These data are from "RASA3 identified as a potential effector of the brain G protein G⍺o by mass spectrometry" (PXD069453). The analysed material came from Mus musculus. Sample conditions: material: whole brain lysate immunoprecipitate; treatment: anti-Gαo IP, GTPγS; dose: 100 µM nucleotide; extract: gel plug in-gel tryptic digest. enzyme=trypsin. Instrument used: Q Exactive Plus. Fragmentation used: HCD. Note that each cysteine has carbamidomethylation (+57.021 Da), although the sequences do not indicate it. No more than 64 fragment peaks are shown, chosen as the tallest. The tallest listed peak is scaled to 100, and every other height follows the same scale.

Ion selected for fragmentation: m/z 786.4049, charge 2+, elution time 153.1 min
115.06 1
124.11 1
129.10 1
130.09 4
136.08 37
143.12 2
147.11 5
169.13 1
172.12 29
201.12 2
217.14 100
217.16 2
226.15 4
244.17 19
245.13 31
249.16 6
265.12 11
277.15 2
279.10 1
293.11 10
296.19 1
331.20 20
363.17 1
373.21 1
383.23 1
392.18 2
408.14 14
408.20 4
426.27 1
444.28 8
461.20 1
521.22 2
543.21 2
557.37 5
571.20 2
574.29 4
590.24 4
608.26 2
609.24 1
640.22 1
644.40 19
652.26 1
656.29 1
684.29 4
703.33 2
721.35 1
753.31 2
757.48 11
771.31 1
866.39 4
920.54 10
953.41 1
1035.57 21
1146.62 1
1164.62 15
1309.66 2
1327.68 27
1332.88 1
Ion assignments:
129.10	y1-H2O
130.09	y1-NH3
136.08	Imm-Y
147.11	y1
201.12	IS internal
217.14	a2
226.15	y2-H2O
244.17	y2
245.13	b2
249.16	IY-CO internal
265.12	YE-CO internal
277.15	IY internal
279.10	DY internal
293.11	YE internal
331.20	y3
392.18	DYI internal
408.14	YED internal
408.20	b3
426.27	y4-H2O
444.28	y4
521.22	IYED internal
557.37	y5
571.20	YEDY internal
574.29	y10-NH3²⁺
644.40	y6
652.26	b5
757.48	y7
920.54	y8
1035.57	y9
1164.62	y10
1309.66	y11-H2O
1327.68	y11
Possible sequences:
- MIYEDYISILSPK, probability 99%
Formula: C73H114N14O22S | Calculated monoisotopic mass: 1570.7953 Da | Precursor error: -0.0 ppm | Explained intensity: 85% | Bond coverage: 11 of 12 | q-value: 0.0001 | Protein match: Regulator of G-protein signaling 17 (Rgs17, Q9QZB0) | Residues: 135-147 | Observed mass: 1570.795 Da | Order not fixed by the main ion series: M1-I2